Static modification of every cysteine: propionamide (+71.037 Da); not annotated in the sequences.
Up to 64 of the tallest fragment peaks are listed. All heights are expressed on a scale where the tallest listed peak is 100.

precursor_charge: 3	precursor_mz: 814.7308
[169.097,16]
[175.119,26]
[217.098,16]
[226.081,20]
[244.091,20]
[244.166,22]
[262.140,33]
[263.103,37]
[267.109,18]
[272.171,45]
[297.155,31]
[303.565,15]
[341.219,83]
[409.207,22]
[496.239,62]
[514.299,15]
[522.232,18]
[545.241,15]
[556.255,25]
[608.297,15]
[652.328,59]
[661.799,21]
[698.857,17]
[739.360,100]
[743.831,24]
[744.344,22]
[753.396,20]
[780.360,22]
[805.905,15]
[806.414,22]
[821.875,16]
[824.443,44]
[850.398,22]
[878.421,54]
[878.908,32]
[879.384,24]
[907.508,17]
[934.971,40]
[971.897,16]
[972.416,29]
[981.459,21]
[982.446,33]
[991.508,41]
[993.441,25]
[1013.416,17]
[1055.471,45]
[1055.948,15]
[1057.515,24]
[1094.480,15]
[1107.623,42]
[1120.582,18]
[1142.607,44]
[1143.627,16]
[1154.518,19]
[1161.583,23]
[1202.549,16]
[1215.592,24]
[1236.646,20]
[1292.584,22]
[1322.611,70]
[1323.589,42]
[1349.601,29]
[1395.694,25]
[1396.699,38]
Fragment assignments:
| m/z | ion |
|---|---|
| 297.155 | y5^2 |
| 993.441 | y8 |
| 1094.480 | y9 |
| 1292.584 | y11 |
| 1349.601 | y12 |
| 743.831 | y13^2 |
| 821.875 | y15^2 |
| 878.421 | y16^2 |
| 934.971 | y17^2 |
| 991.508 | y18^2 |
| 556.255 | b6-H2O |
| 981.459 | b19-NH3^2 |
Peptide: AGSNMLLIGVHGPTTPCEEVSMK
Estimated probability: 90%
Competing matches: none
Modifications: only the fixed ones
Formula: C103H172N28O34S3
Explained intensity: 19%
Bonds covered: 10 of 22
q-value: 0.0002
Observed mass: 2441.171 Da
Likely also present: MTVAHM[Oxidation]WFDNQIHEADTTENQSGVSFDK [z=4] - y2 262.140, y3 409.207, y4 496.239, y6 652.328, y7 739.360

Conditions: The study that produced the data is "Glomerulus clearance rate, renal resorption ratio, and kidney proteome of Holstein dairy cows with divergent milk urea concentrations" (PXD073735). In terms of species, the sample is from Bos taurus. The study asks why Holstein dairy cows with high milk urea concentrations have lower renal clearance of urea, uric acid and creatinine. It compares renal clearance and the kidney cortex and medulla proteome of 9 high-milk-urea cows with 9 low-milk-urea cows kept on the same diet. Sample details: strain: German Holstein; material: kidney cortex and medulla; medium: total mixed ration, 15% crude protein. Protease for the digest: trypsin. Run on Q Exactive HF.